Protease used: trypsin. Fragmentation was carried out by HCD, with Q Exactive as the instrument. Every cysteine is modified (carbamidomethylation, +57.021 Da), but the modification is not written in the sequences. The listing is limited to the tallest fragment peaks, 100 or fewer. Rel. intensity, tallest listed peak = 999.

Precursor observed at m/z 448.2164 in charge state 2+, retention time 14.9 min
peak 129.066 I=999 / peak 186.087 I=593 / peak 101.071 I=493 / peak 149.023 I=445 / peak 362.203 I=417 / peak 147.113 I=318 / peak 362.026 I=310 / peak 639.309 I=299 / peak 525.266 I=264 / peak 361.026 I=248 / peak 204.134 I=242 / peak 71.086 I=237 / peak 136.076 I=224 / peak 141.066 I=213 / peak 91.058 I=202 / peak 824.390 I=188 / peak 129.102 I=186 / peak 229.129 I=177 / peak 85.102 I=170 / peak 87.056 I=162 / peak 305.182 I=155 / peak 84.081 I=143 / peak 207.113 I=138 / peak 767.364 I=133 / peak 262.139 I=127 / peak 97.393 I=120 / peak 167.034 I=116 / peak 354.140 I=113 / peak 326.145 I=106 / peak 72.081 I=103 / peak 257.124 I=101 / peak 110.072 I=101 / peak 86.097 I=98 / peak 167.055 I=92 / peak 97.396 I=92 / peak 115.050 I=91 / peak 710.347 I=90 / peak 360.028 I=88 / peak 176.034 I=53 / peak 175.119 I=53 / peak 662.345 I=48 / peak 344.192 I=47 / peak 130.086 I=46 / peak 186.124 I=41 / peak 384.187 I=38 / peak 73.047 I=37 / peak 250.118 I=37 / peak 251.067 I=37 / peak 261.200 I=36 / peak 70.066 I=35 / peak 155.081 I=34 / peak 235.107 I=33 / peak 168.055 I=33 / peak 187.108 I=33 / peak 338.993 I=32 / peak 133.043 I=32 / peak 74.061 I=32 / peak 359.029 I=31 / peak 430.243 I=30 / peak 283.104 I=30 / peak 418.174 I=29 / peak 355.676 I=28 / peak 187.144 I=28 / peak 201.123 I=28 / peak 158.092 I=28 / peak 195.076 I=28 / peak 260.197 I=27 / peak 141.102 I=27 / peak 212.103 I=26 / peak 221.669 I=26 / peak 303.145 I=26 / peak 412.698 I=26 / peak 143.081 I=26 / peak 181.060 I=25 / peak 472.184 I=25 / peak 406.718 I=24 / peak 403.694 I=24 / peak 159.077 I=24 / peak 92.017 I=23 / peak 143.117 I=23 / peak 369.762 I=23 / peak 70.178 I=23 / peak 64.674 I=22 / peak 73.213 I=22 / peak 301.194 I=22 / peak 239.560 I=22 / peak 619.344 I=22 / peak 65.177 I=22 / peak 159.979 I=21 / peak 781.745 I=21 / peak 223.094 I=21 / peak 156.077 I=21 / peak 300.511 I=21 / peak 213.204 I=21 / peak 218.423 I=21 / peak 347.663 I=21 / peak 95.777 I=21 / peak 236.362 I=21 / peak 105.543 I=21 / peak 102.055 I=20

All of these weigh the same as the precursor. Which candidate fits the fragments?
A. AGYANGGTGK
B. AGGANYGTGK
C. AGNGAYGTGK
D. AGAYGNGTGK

B, which is AGGANYGTGK. b and y ion matches: 9 for A, 15 for B, 10 for C and 9 for D.

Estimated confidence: 99%
Labelled peaks: 129.066 b2, 186.087 b3, 101.071 a2, 362.203 y4, 147.113 y1, 639.309 y6, 525.266 y5, 204.134 y2, 136.076 imm Y, 141.066 internal GT-H2O, 824.390 y9, 129.102 y1-H2O, 229.129 a4, 87.056 imm N, 305.182 y3, 84.081 imm K-NH3, 767.364 y8, 354.140 b5-NH3, 257.124 b4, 115.050 internal GG, 710.347 y7, 344.192 y4-H2O, 130.086 y1-NH3, 186.124 y2-H2O, 384.187 y8^2+, 187.108 y2-NH3, 74.061 imm T, 355.676 y7^2+, 158.092 a3, 412.698 y9^2+, 403.694 y9-H2O^2+, 159.077 internal GT